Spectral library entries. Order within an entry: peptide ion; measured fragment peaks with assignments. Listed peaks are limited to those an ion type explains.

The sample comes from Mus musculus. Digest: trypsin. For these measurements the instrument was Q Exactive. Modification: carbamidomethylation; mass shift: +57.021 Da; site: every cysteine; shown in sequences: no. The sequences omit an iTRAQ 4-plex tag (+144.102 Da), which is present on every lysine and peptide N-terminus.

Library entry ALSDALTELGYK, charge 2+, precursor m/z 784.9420
136.076 26 Y immonium
145.108 59 whole tag
188.150 30 a1+
216.146 60 b1+
231.097 10 TE internal
274.102 8 SDA internal
291.214 100 y1+
301.235 12 a2+
329.230 24 b2+
398.251 16 b3-H2O+
416.262 14 b3+
454.278 44 y2+
511.300 90 y3+
513.279 9 b4-H2O+
531.289 99 b4+
602.326 65 b5+
624.384 54 y4+
715.412 24 b6+
735.419 11 y5-H2O+
753.424 23 y5+
798.448 12 b7-H2O+
854.475 34 y6+
927.493 10 b8-H2O+
945.500 12 b8+
967.557 18 y7+
1038.595 25 y8+
1153.620 9 y9+
1240.658 14 y10+
1353.739 8 y11+
How sure: 99%

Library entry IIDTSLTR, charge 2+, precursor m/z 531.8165
145.108 54 whole tag
158.092 10 y1-NH3+
175.119 45 y1+
230.198 14 a1+
258.193 27 b1+
259.140 16 y2-NH3+
276.167 5 y2+
371.278 7 b2+
372.223 5 y3-NH3+
417.198 4 IDTS internal
476.283 9 y4+
486.305 28 b3+
522.813 5 precursor-H2O++
559.320 6 y5-H2O+
569.343 5 b4-H2O+
577.331 97 y5+
587.354 6 b4+
656.375 14 b5-H2O+
675.332 4 y6-NH3+
692.358 46 y6+
769.459 5 b6-H2O+
787.426 6 y7-H2O+
805.442 100 y7+
How sure: 99%

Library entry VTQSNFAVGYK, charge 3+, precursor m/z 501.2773
120.081 75 F immonium
136.076 16 Y immonium
145.108 36 whole tag
244.177 9 b1+
291.215 100 y1+
345.225 11 b2+
454.278 33 y2+
473.285 28 b3+
511.300 97 y3+
542.306 17 b4-H2O+
560.316 17 b4+
610.368 42 y4+
656.349 20 b5-H2O+
674.360 68 b5+
681.406 12 y5+
793.434 7 a6+
821.428 24 b6+
892.467 8 b7+
How sure: 99%

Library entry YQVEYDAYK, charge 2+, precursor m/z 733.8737
136.076 15 Y immonium
145.109 54 whole tag
280.178 7 a1+
291.215 100 y1+
308.172 28 b1+
408.236 7 a2+
436.231 35 b2+
454.278 41 y2+
507.303 6 a3+
525.315 52 y3+
535.300 18 b3+
640.342 18 y4+
664.341 18 b4+
803.405 17 y5+
932.448 14 y6+
942.436 11 b6+
1031.514 12 y7+
1142.552 5 y8-NH3+
How sure: 99%